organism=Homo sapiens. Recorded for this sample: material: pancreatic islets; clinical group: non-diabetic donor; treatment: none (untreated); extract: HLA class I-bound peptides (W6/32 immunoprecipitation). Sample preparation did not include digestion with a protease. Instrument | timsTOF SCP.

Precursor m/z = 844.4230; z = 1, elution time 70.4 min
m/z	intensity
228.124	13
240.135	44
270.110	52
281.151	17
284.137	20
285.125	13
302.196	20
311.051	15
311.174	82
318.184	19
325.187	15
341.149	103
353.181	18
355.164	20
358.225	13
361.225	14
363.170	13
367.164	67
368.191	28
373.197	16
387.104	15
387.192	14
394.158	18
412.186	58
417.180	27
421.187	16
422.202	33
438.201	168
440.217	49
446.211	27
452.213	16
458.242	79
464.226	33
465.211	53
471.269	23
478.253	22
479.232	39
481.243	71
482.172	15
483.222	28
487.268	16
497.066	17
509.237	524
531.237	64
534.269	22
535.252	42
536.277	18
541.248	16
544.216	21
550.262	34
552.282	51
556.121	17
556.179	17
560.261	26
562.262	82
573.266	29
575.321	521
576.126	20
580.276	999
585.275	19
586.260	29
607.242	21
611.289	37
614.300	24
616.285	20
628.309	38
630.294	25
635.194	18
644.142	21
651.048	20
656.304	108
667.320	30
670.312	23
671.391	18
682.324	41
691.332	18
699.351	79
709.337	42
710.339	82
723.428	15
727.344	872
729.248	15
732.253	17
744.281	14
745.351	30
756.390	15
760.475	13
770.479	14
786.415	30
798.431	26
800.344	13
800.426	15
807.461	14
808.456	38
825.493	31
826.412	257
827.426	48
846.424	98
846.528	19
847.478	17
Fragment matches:
575.32	y6
270.11	b3
367.16	b4
438.20	b5
509.24	b6
580.28	b7
727.34	b8
318.18	y3-H2O
562.26	b7-H2O
709.34	b8-H2O
481.24	a6
552.28	a7
699.35	a8
826.41	prec-H2O
240.14	PAA internal
311.17	PAAA internal
355.16	DPAA internal
452.21	PDPAA internal
458.24	PAAAF internal
827.43	prec-H2O isotope
Possible identities: {"GPDPAAAFV": 0.99}
Chemical formula: C39H57N9O12 | Mass error: +3.6 ppm | Share of listed intensity explained: 65% | Bond coverage: 6 of 8